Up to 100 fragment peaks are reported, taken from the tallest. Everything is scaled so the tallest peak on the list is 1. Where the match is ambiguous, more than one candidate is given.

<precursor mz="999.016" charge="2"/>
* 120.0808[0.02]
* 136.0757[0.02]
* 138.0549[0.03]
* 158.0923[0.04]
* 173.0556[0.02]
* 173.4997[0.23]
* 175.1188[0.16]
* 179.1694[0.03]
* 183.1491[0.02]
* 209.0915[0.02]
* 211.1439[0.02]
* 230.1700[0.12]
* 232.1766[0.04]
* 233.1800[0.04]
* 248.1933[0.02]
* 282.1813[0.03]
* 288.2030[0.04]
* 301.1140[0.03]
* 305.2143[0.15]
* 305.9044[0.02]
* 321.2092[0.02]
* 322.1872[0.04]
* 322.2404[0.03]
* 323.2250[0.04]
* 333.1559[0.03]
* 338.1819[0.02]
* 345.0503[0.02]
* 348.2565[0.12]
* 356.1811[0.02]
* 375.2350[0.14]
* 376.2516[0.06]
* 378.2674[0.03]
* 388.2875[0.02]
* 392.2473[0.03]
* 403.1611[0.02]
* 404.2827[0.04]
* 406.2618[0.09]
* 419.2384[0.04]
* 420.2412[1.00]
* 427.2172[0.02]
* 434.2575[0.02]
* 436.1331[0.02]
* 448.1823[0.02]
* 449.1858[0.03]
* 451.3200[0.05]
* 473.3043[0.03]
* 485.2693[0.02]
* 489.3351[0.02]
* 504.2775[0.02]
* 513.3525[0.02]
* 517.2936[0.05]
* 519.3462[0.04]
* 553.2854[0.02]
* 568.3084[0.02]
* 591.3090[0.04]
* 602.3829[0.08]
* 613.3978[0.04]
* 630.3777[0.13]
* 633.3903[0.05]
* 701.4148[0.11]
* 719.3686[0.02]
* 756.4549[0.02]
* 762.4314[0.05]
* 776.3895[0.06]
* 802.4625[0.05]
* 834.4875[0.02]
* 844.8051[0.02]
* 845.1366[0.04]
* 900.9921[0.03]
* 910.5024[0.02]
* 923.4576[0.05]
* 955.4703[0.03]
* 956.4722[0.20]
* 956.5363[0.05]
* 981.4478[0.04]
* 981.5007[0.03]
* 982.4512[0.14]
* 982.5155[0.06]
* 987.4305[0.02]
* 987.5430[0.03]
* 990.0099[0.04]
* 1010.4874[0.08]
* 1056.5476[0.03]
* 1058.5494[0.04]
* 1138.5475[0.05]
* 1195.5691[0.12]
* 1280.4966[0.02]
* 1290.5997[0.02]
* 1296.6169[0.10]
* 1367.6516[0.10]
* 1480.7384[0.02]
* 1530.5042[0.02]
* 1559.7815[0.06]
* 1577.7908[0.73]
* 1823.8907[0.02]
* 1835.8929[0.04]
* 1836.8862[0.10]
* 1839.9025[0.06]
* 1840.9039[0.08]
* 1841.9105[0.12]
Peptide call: [TMTpro]-DPLATGQSFGQSESIR (0.99)
Mods: a TMTpro tag on the N-terminus
Chemical formula: C79[13C]7H138N22[15N]2O30
Theoretical neutral mass: 1996.0186 Da
Cleavages seen: 15 of 15
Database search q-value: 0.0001
Precursor neutral mass: 1996.017 Da
Ion assignments: Imm-F (120.0808); y1-NH3 (158.0923); y1 (175.1188); int. PL-CO (183.1491); int. PL (211.1439); int. PLA (282.1813); y2 (288.2030); whole tag (305.2143); int. FGQ (333.1559); y3 (375.2350); a1 (392.2473); b1 (420.2412); y4 (504.2775); b2 (517.2936); int. PLATGQ (568.3084); y5 (591.3090); a3 (602.3829); b3 (630.3777); b4 (701.4148); y6 (719.3686); y7 (776.3895); b5 (802.4625); y8 (923.4576); b7 (987.5430); p-H2O++ (990.0099); y9 (1010.4874); y10 (1138.5475); y11 (1195.5691); y12 (1296.6169); y13 (1367.6516); y14 (1480.7384); y15-H2O (1559.7815); y15 (1577.7908)

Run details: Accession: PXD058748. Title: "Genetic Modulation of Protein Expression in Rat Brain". organism=Rattus norvegicus. Whole brain lysed in urea, Lys-C and trypsin digestion, 11-plex or 16-plex TMT labelling, offline basic reversed-phase fractionation, acidic LC-MS/MS on Orbitrap Fusion. Sample conditions: material: whole brain. The enzyme used for digestion was trypsin. Spectra from Orbitrap Fusion, fragmentation method HCD.